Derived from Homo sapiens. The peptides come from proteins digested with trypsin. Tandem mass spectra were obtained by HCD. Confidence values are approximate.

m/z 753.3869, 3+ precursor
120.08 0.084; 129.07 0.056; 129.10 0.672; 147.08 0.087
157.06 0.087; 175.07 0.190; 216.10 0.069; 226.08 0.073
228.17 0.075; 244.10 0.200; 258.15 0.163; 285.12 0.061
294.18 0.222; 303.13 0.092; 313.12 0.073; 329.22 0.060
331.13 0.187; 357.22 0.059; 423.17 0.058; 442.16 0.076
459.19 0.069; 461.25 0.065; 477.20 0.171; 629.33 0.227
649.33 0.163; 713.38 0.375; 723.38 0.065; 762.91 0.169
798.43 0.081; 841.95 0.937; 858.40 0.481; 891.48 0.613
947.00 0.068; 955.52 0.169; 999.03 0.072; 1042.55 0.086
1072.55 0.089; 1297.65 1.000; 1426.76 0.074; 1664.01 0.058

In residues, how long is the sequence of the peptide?
It contains 22 residues.

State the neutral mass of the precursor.
2257.139 Da, obtained as 3 × (m/z − 1.00728).

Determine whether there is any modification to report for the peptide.
No modification to report.

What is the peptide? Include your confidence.
SSSSQVSAVKPQTLGGDSTFFK
How sure: confident

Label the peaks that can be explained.
120.08 is imm. F, 129.10 is y1-H2O, 147.08 is a2, 157.06 is b2-H2O, 175.07 is b2, 216.10 is SQ internal, 228.17 is VK internal, 244.10 is b3-H2O, 258.15 is VSA internal, 285.12 is SSQ-H2O internal, 294.18 is y2, 303.13 is SSQ internal, 331.13 is b4-H2O, 357.22 is VSAV internal, 459.19 is b5-H2O, 477.20 is b5, 629.33 is y5, 649.33 is y12(2+), 713.38 is y13(2+), 762.91 is y14(2+), 798.43 is y15(2+), 841.95 is y16(2+), 858.40 is y8, 891.48 is y17(2+), 947.00 is y18-NH3(2+), 955.52 is y18(2+), 999.03 is y19(2+), 1042.55 is y20(2+), 1072.55 is y10, 1297.65 is y12

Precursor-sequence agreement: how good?
The deviation from the calculated m/z of 753.3815 is +7.2 ppm.

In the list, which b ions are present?
b2 and b5.

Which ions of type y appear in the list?
y2, y5, y8, y10, y12, y13, y14, y15, y16, y17, y18, y19 and y20.

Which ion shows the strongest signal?
m/z 1297.65 = y12; the last 12 residues (PQTLGGDSTFFK), charge 1+.